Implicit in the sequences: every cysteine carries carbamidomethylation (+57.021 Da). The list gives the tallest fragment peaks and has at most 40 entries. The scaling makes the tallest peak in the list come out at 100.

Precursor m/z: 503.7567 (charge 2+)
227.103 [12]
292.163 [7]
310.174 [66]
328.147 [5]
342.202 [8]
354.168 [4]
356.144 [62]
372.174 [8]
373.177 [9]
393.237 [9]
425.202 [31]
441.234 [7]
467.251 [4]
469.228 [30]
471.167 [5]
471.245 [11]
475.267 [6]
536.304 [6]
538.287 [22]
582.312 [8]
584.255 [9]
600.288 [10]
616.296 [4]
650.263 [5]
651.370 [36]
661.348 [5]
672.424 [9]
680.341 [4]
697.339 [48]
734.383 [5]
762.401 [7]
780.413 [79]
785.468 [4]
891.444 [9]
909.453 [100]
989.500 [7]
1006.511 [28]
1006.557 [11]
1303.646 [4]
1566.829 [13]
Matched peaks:
  310.174 y(2)
  425.202 y(3)
  538.287 y(4)
  651.370 y(5)
  780.413 y(6)
  909.453 y(7)
  227.103 b(2)
  356.144 b(3)
  469.228 b(4)
  582.312 b(5)
  697.339 b(6)
  292.163 y(2)-H2O
  762.401 y(6)-H2O
  891.444 y(7)-H2O
  328.147 a(3)
  441.234 a(4)
  1006.511 precursor
  342.202 LID internal
  354.168 EEL-H2O internal
  372.174 EEL internal
  471.245 ELID internal
Possible identities:
* PEELIDYK (confidence 0.99)
Intensity explained: 82%
Backbone bonds with an ion: 6 of 7
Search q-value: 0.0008
Residues the ladder does not order: Y7-K8

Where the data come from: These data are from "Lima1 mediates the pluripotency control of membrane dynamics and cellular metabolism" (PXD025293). The sample was obtained from Mus musculus. The sample: treatment: proximity-dependent biotinylation of Lima1 interactors; extract: anti-biotin antibody enrichment of biotinylated peptides. The proteins were cleaved with trypsin. Instrument | timsTOF Pro. Peaks come from MaxQuant's processed lists, in which most multiply charged fragments are given as 1+.